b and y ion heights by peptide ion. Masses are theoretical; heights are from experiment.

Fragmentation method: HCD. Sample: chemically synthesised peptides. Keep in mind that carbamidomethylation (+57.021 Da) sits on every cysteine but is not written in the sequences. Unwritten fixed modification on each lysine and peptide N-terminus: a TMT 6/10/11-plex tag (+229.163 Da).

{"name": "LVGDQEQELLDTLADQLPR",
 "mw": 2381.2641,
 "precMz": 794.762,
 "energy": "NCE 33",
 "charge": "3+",
 "ms2": {"175.119": [0.203, "y1"],"272.172": [0.796, "y2"],"343.254": [0.203, "b1"],"385.256": [0.234, "y3"],"442.323": [0.328, "b2"],"499.344": [0.156, "b3"],"513.314": [0.547, "y4"],"614.371": [0.453, "b4"],"628.341": [0.516, "y5"],"699.378": [1.000, "y6"],"742.430": [0.625, "b5"],"812.462": [0.453, "y7"],"871.472": [0.687, "b6"],"913.510": [0.453, "y8"],"999.531": [0.281, "b7"],"1028.537": [0.875, "y9"],"1128.573": [0.750, "b8"],"1141.621": [0.453, "y10"],"1241.657": [0.250, "b9"]}}

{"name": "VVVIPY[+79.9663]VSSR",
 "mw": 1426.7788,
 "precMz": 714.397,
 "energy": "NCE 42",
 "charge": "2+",
 "ms2": {"175.119": [0.480, "y1"],"262.151": [0.240, "y2"],"329.239": [1.000, "b1"],"349.183": [0.220, "y3"],"394.671": [0.030, "y6^2"],"428.307": [0.860, "b2"],"448.251": [0.080, "y4"],"527.375": [0.900, "b3"],"640.460": [0.520, "b4"],"788.334": [0.340, "y6"],"901.418": [0.140, "y7"],"980.542": [0.030, "b6"],"1000.486": [0.110, "y8"],"1099.555": [0.150, "y9"],"1253.674": [0.030, "b9"]}}

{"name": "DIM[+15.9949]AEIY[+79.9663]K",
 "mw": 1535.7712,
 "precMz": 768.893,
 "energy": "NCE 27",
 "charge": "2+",
 "ms2": {"345.197": [1.000, "b1"],"376.276": [0.500, "y1"],"458.281": [0.790, "b2"],"605.317": [0.470, "b3"],"619.305": [0.420, "y2"],"676.354": [0.340, "b4"],"732.389": [0.680, "y3"],"805.396": [0.450, "b5"],"861.432": [0.180, "y4"],"918.480": [0.210, "b6"],"932.469": [0.480, "y5"],"1079.505": [0.340, "y6"],"1161.510": [0.140, "b7"],"1192.589": [0.230, "y7"]}}

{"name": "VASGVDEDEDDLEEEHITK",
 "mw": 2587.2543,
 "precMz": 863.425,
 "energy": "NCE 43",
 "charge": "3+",
 "ms2": {"329.239": [0.350, "b1"],"364.237": [0.070, "y4^2"],"376.276": [0.420, "y1"],"400.276": [0.230, "b2"],"477.323": [1.000, "y2"],"487.308": [0.190, "b3"],"544.329": [0.410, "b4"],"590.407": [0.470, "y3"],"643.398": [0.340, "b5"],"727.466": [0.160, "y4"],"758.425": [0.450, "b6"],"856.509": [0.050, "y5"],"887.467": [0.140, "b7"],"985.552": [0.030, "y6"],"1002.494": [0.190, "b8"],"1114.594": [0.020, "y7"],"1131.537": [0.030, "b9"],"1246.564": [0.060, "b10"],"1361.591": [0.190, "b11"]}}

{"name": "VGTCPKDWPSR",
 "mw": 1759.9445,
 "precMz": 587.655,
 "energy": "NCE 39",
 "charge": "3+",
 "ms2": {"175.119": [0.360, "y1"],"262.151": [0.020, "y2"],"329.239": [0.140, "b1"],"359.204": [0.140, "y3"],"386.260": [0.070, "b2"],"487.308": [0.090, "b3"],"545.283": [1.000, "y4"],"551.328": [0.050, "b6^2"],"557.814": [0.040, "y7^2"],"608.842": [0.800, "b7^2"],"637.829": [0.020, "y8^2"],"647.338": [0.070, "b4"],"660.310": [0.020, "y5"],"701.881": [0.060, "b8^2"],"716.864": [0.060, "y10^2"],"793.924": [0.060, "b10^2"],"1017.568": [0.040, "y6"]}}

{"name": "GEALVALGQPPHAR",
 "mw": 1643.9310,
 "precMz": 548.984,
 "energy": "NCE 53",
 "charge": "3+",
 "ms2": {"175.119": [0.180, "y1"],"192.111": [0.030, "y3^2"],"240.638": [0.050, "y4^2"],"246.156": [0.070, "y2"],"287.192": [0.080, "b1"],"383.215": [0.080, "y3"],"416.234": [0.620, "b2"],"480.268": [0.190, "y4"],"487.271": [1.000, "b3"],"577.320": [0.190, "y5"],"600.355": [0.870, "b4"],"699.424": [0.250, "b5"],"762.401": [0.050, "y7"],"770.461": [0.080, "b6"],"875.485": [0.010, "y8"],"946.522": [0.010, "y9"]}}

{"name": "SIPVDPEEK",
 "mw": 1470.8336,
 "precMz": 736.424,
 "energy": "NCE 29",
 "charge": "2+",
 "ms2": {"317.202": [0.100, "b1"],"376.276": [0.070, "y1"],"430.286": [0.470, "b2"],"505.318": [0.060, "y2"],"521.785": [0.040, "y7^2"],"578.327": [0.030, "y8^2"],"626.407": [0.040, "b4"],"731.414": [1.000, "y4"],"741.434": [0.800, "b5"],"846.441": [0.050, "y5"],"945.509": [0.010, "y6"],"967.530": [0.030, "b7"],"1042.562": [0.390, "y7"],"1096.572": [0.020, "b8"],"1155.646": [0.030, "y8"]}}

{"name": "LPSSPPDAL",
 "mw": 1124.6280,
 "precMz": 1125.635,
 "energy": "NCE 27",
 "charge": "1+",
 "ms2": {"343.254": [0.540, "b1"],"415.219": [0.040, "y4"],"440.307": [0.050, "b2"],"512.271": [0.920, "y5"],"527.339": [0.180, "b3"],"599.304": [0.120, "y6"],"614.371": [0.900, "b4"],"711.424": [0.020, "b5"],"783.388": [1.000, "y8"],"923.504": [0.790, "b7"],"994.541": [0.240, "b8"]}}

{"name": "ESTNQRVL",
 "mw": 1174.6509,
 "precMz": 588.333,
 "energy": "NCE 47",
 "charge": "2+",
 "ms2": {"132.102": [0.200, "y1"],"231.170": [0.260, "y2"],"359.213": [0.930, "b1"],"387.271": [0.170, "y3"],"446.245": [0.760, "b2"],"473.251": [0.500, "b6^2"],"515.330": [0.220, "y4"],"547.292": [0.890, "b3"],"629.373": [0.130, "y5"],"661.335": [1.000, "b4"],"730.421": [0.130, "y6"],"789.394": [0.580, "b5"],"817.453": [0.430, "y7"]}}

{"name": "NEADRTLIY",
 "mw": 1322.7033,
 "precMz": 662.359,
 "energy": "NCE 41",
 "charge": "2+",
 "ms2": {"182.081": [0.110, "y1"],"295.165": [0.100, "y2"],"344.213": [0.320, "b1"],"408.214": [0.390, "b5^2"],"458.738": [0.270, "b6^2"],"473.256": [0.510, "b2"],"515.280": [0.190, "b7^2"],"544.293": [0.420, "b3"],"571.822": [0.090, "b8^2"],"659.320": [1.000, "b4"],"665.398": [0.610, "y5"],"780.425": [0.070, "y6"],"851.462": [0.280, "y7"],"980.505": [0.110, "y8"]}}

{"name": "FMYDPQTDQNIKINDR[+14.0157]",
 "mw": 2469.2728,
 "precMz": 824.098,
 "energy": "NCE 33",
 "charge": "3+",
 "ms2": {"189.135": [0.240, "y1"],"304.162": [0.010, "y2"],"377.239": [0.080, "b1"],"418.204": [0.030, "y3"],"444.777": [0.010, "y5^2"],"501.319": [0.020, "y6^2"],"508.279": [0.060, "b2"],"531.289": [0.020, "y4"],"558.340": [0.010, "y7^2"],"622.370": [0.300, "y8^2"],"671.342": [0.050, "b3"],"679.883": [0.010, "y9^2"],"730.407": [0.030, "y10^2"],"786.369": [0.680, "b4"],"794.436": [0.010, "y11^2"],"842.963": [1.000, "y12^2"],"883.422": [0.010, "b5"],"888.546": [0.020, "y5"],"900.476": [0.030, "y13^2"],"970.503": [0.030, "b12^2"],"982.008": [0.040, "y14^2"],"1011.481": [0.030, "b6"],"1027.045": [0.010, "b13^2"],"1047.528": [0.040, "y15^2"],"1112.528": [0.010, "b7"],"1141.580": [0.100, "b15^2"],"1227.555": [0.060, "b8"],"1243.732": [0.010, "y8"],"1459.807": [0.010, "y10"]}}